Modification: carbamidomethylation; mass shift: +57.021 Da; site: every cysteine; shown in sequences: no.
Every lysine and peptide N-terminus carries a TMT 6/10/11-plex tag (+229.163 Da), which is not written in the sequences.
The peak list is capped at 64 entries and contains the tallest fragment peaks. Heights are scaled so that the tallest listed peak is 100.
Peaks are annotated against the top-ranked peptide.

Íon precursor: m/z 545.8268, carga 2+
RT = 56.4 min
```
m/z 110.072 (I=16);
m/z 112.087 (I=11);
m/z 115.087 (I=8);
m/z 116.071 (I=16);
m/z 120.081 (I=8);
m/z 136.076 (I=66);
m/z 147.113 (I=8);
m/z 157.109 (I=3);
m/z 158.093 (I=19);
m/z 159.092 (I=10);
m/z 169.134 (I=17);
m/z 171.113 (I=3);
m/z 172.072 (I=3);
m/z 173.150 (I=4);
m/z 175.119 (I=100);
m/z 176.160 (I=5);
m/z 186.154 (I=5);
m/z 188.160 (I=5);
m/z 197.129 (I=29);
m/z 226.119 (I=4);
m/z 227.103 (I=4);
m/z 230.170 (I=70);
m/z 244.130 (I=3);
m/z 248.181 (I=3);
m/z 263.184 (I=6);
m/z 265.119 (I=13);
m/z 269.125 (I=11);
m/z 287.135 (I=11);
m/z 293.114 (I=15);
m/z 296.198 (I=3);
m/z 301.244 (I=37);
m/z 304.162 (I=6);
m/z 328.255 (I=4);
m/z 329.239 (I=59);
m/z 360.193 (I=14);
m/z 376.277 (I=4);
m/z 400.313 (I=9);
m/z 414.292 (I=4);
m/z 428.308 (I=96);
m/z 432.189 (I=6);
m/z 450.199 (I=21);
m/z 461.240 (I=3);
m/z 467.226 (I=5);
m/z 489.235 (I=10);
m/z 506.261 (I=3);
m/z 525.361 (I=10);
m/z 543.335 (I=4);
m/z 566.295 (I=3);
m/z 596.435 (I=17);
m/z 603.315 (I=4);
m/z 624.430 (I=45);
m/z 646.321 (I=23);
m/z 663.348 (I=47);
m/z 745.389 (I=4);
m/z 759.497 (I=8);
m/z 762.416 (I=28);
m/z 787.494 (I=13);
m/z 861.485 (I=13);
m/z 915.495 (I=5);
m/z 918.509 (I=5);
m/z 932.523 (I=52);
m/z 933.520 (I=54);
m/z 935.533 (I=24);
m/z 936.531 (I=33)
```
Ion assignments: y1 (175.119); y2 (304.162); y3 (467.226); y4 (566.295); y5 (663.348); y6 (762.416); b1 (329.239); b2 (428.308); b3 (525.361); b4 (624.430); b5 (787.494); y1-18 (157.109); y1-17 (158.093); y2-17 (287.135); y3-17 (450.199); y5-17 (646.321); y6-17 (745.389); a1 (301.244); a2 (400.313); a4 (596.435); a5 (759.497); int VP-28 (169.134); int VP (197.129); int YE-28 (265.119); int YE (293.114); int VPV (296.198); int PVY (360.193); int PVYE (489.235); immonium R-17 (112.087); immonium Y (136.076); whole tag (230.170)
Leading candidate: VVPVYER (prob. 99%)
Formula: C48[13C]4H84N11[15N]O13
Calculated monoisotopic mass: 1089.6385 Da
Share of listed intensity explained: 71%
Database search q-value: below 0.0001
From protein: RE27477p (Dmel\CG13295, Q9VRT6)
Measured neutral mass: 1089.639 Da
Order taken from the database: none

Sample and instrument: The sample derives from Drosophila melanogaster. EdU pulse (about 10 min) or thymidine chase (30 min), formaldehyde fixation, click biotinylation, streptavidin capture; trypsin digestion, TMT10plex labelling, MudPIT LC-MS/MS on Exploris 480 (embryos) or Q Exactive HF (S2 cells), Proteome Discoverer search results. Experimental condition: extract: iPOND streptavidin pull-down of EdU-labelled nascent chromatin; multiplexed conditions: EdU pulse and thymidine chase replicates. Cleavage enzyme: trypsin. Fragmentation type: HCD.